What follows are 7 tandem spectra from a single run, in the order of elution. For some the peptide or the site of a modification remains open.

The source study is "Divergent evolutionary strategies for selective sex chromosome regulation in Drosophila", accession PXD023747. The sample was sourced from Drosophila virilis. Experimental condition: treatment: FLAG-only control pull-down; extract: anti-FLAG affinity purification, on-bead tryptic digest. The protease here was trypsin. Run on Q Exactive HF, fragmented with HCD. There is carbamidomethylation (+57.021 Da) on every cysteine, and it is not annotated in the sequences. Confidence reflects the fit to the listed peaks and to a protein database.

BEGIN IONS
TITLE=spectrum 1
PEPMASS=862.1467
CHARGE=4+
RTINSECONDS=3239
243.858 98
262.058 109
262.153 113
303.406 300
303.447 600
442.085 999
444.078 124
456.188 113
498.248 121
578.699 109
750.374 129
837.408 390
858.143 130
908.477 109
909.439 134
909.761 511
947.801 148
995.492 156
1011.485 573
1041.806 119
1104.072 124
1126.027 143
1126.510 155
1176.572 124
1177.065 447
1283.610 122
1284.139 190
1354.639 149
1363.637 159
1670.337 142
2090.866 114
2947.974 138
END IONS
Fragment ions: y_2 = 262.153; y_7 = 750.374; y_8 = 837.408; y_10 = 995.492; y_10++ = 498.248; y_19++ = 1011.485; y_21++ = 1126.027; y_22++ = 1176.572; y_24++ = 1283.610; y_25++ = 1363.637; y_25+++ = 909.439; y_25-H2O++ = 1354.639; y_22++ isotope = 1177.065
Suggested sequence: MSGNN(deam)TICTITTQPKEWQGATESASGSKSESR at M+1
Probability: 0.45
Competing matches: MSGN(deam)NTICTITTQPKEWQGATESASGSKSESR at M+1 (0.40)
Source protein: [histone H3]-lysine(36) N-trimethyltransferase (Dvir\GJ13235, B4LGJ8)

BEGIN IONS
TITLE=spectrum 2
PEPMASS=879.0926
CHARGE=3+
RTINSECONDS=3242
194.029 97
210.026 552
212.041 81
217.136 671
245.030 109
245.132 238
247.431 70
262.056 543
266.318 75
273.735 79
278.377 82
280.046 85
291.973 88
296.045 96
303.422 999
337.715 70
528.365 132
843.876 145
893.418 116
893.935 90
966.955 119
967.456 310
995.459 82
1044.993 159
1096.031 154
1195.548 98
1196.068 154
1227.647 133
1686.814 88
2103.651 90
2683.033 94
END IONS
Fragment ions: y_4 = 528.365; y_10 = 1227.647; y_14++ = 843.876; y_15++ = 893.418; y_16++ = 966.955; y_18++ = 1044.993; y_21++ = 1195.548; b_2 = 245.132; a_2 = 217.136; y_16++ isotope = 967.456
Suggested sequence: MIEATGVFVNDDDNDENINPKKR at M+1
Probability: 0.90
Source protein: Uncharacterized protein, isoform A (Dvir\GJ16712, B4M805) | Residues the ladder does not order: M1-I2, E3-T5, G6-V7, N10-D13, N14-N19, P20-R23

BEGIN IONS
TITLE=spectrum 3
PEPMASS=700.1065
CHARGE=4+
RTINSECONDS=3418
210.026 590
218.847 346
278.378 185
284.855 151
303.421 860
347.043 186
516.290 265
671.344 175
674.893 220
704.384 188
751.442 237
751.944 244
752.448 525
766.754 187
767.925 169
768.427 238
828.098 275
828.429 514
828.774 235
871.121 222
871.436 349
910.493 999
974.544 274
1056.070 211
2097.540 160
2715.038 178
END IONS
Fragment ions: y_4 = 516.290; y_11++ = 674.893; y_13++ = 767.925; y_16++ = 910.493; y_17++ = 974.544; y_18++ = 1056.070; y_18+++ = 704.384; y_22+++ = 828.098; y_23+++ = 871.121; y_24++++ = 671.344; y_13++ isotope = 768.427; y_22+++ isotope = 828.429
Suggested sequence: NAEANADYKGLDADRLVVDHIQVNR at M+1
Probability: 0.85
Source protein: Large ribosomal subunit protein uL22 (Dvir\GJ16610, B4M6M3) | Residues the ladder does not order: A4-D7, G10-D12, A13-D14, R15-I21, Q22-R25

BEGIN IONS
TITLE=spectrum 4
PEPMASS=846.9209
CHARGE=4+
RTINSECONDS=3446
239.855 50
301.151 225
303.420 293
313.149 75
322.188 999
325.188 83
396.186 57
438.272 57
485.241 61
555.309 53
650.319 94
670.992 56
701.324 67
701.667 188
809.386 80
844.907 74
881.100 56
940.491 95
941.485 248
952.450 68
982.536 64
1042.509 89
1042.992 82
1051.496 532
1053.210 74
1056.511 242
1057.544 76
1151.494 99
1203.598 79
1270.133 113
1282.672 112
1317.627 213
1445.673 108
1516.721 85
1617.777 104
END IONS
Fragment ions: y_2 = 322.188; y_5 = 650.319; y_7 = 941.485; y_8 = 1056.511; y_10 = 1317.627; y_11 = 1445.673; y_12 = 1516.721; y_13 = 1617.777; y_13++ = 809.386; y_14++ = 844.907; y_16++ = 952.450; y_18++ = 1051.496; y_22++ = 1270.133; b_3 = 301.151; b_12 = 1282.672; y_18-H2O++ = 1042.509; y_18-NH3++ = 1042.992; int(PTN) = 313.149; int(PVQ) = 325.188; int(PVQL) = 438.272
Suggested sequence: TQAQSSNKPVQLPTNTATAQNFDYKNVDFR at M+1
Probability: 0.85
Source protein: Exosome complex component 10 homolog (Dvir\GJ23053, B4M173) | Residues the ladder does not order: T1-A3, Q4-K8, P9-L12, P13-T14, N15-T16, N21-F22, Y24-K25, N26-D28, F29-R30

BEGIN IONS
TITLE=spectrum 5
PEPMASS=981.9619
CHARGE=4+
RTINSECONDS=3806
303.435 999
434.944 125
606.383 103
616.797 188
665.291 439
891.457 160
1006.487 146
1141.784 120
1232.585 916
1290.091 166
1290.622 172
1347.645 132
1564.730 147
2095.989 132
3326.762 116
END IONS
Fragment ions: y_5 = 665.291; y_7 = 891.457; y_8 = 1006.487; y_10 = 1232.585; y_10++ = 616.797; b_14 = 1564.730; b_23++ = 1290.091
Suggested sequence: GKPEISTEQETSNYIASNEKDQEIPEDLICGICR at M+1
Probability: 0.55

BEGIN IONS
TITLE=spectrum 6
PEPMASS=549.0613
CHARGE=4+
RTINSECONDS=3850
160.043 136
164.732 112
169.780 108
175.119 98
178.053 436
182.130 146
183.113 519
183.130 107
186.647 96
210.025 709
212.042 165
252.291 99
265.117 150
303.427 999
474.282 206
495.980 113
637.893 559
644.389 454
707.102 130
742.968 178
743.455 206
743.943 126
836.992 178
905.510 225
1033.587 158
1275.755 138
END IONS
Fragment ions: y_1 = 175.119; y_3 = 474.282; y_5 = 644.389; y_7 = 905.510; y_8 = 1033.587; y_10++ = 637.893; y_12++ = 742.968; y_14++ = 836.992
Suggested sequence: QVYETSPIKIKNFGIWLR at M+1
Probability: 0.90
Source protein: 60S ribosomal protein L18a (Dvir\GJ20900, B4LQ31) | Residues the ladder does not order: Q1-E4, T5-S6, P7-I8, K9-I10, N12-F13, G14-I15, W16-L17

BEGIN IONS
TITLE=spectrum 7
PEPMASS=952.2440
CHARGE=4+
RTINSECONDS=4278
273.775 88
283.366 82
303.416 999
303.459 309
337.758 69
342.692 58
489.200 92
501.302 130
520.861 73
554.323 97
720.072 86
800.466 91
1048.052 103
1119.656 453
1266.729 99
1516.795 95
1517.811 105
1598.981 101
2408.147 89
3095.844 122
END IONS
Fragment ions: y_4 = 501.302; y_10 = 1119.656; y_11 = 1266.729; y_13 = 1516.795; b_6 = 554.323; y_13 isotope = 1517.811
Suggested sequence: AVGNIVTGSDEQTQVVLNYDALSYFPALLSHPKEK at M+2
Probability: 0.50